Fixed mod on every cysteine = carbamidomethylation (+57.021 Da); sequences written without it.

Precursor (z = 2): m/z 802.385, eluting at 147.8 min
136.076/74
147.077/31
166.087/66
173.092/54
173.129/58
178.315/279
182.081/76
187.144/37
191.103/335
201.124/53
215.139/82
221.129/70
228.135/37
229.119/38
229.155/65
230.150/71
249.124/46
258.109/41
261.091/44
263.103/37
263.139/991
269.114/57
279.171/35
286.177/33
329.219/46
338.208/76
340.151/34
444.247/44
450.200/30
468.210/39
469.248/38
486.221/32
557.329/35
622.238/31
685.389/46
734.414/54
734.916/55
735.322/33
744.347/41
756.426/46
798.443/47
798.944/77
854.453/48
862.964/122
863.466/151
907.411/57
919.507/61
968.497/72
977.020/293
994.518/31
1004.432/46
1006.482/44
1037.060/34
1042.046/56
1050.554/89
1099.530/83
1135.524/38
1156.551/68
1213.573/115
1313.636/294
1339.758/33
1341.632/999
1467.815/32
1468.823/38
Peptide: (-17.03)-QLIMEVRDMGGQPF, 0.99
Modifications: cyclisation to pyroglutamate on the N-terminus | Elemental formula: C70H110N18O21S2 | Calculated mass: 1602.7534 Da | Intensity explained: 49% | Cleavages seen: 10 of 13 | Protein: Desmocollin-1 (DSC1, Q08554) | Observed mass: 1602.755 Da
Peak assignments:
136.076/74 none
147.077/31 none
166.087/66 y1
173.092/54 none
173.129/58 none
178.315/279 none
182.081/76 none
187.144/37 none
191.103/335 none
201.124/53 internal EV-CO
215.139/82 none
221.129/70 none
228.135/37 none
229.119/38 internal EV
229.155/65 none
230.150/71 none
249.124/46 none
258.109/41 none
261.091/44 internal ME
263.103/37 none
263.139/991 y2
269.114/57 none
279.171/35 none
286.177/33 none
329.219/46 none
338.208/76 b3
340.151/34 none
444.247/44 none
450.200/30 none
468.210/39 none
469.248/38 b4
486.221/32 none
557.329/35 none
622.238/31 none
685.389/46 none
734.414/54 none
734.916/55 none
735.322/33 none
744.347/41 none
756.426/46 none
798.443/47 none
798.944/77 none
854.453/48 none
862.964/122 none
863.466/151 none
907.411/57 y8
919.507/61 none
968.497/72 b8
977.020/293 none
994.518/31 none
1004.432/46 none
1006.482/44 y9
1037.060/34 none
1042.046/56 none
1050.554/89 none
1099.530/83 b9
1135.524/38 y10
1156.551/68 b10
1213.573/115 b11
1313.636/294 a12
1339.758/33 none
1341.632/999 b12
1467.815/32 none
1468.823/38 none

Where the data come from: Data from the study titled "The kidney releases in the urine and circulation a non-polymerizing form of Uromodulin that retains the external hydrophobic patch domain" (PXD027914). The origin of the sample is Homo sapiens. Sample conditions: method: Orbitrap Fusion Lumos, chymotrypsin digest, EThcD. Proteins were cut into peptides with chymotrypsin. Fragmentation by HCD.